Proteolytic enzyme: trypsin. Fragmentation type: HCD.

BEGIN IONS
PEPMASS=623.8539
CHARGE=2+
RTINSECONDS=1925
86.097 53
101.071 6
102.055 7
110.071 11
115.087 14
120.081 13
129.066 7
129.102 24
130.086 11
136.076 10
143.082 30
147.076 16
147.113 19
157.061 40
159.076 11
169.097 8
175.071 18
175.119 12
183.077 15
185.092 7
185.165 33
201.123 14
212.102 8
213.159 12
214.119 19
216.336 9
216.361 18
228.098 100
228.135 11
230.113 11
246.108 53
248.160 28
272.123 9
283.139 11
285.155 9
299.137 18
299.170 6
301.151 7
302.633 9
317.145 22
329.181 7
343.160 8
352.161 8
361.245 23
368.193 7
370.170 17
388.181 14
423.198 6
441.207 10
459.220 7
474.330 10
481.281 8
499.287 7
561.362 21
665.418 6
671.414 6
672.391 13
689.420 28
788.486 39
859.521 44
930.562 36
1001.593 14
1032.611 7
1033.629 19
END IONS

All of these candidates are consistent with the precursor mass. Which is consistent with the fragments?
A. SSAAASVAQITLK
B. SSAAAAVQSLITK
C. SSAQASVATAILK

B. Count of matched b and y ions: 10 for A, 15 for B and 4 for C.

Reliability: 0.99
Fragment assignments: {"86.097": "imm. L/I", "101.071": "imm. Q", "115.087": "AA-CO internal", "129.102": "y1-H2O", "130.086": "y1-NH3", "143.082": "AA internal", "147.076": "a2", "147.113": "y1", "157.061": "b2-H2O", "159.076": "SA internal", "175.071": "b2", "201.123": "SL internal", "212.102": "SAA-H2O internal", "214.119": "AAA internal", "228.098": "b3-H2O", "228.135": "VQ internal", "230.113": "SAA internal", "246.108": "b3", "248.160": "y2", "285.155": "AAAA internal", "299.137": "b4-H2O", "299.170": "AVQ internal", "301.151": "SAAA internal", "317.145": "b4", "329.181": "QSL internal", "361.245": "y3", "370.170": "b5-H2O", "388.181": "b5", "441.207": "b6-H2O", "459.220": "b6", "474.330": "y4", "561.362": "y5", "671.414": "y6-H2O", "672.391": "y6-NH3", "689.420": "y6", "788.486": "y7", "859.521": "y8", "930.562": "y9", "1001.593": "y10"}